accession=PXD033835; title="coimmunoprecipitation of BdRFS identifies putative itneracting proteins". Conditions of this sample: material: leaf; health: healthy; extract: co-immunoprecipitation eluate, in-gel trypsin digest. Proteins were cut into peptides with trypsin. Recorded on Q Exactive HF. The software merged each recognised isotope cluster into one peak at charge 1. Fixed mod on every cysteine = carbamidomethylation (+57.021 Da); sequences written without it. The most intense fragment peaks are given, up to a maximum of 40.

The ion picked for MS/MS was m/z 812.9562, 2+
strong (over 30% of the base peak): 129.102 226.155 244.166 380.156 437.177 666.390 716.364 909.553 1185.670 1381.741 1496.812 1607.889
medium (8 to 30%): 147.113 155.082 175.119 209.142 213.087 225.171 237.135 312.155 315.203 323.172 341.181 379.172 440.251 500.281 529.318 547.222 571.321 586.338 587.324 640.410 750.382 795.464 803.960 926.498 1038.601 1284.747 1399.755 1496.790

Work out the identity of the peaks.
y1-H2O = 129.10, y1 = 147.11, PD internal = 213.09, b2 = 226.16, y2 = 244.17, PDV internal = 312.16, y3 = 315.20, b3-H2O = 323.17, b3 = 341.18, b4 = 440.25, y5 = 500.28, y6 = 571.32, b5 = 587.32, b6 = 716.36, y8-NH3 = 795.46, p-H2O^2 = 803.96, y9 = 909.55, b8 = 926.50, y10 = 1038.60, y11 = 1185.67, y12 = 1284.75, b13 = 1381.74, y13 = 1399.76, y14 = 1496.81

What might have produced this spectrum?
KPDVFEPLKAGQAPK, 99%

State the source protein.
Carbonic anhydrase (LOC100834303, A0A0Q3GCH7), residues 97 to 111.

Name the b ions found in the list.
b2, b3, b4, b5, b6, b8 and b13.

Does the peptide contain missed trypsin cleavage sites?
It contains 1, located after K9.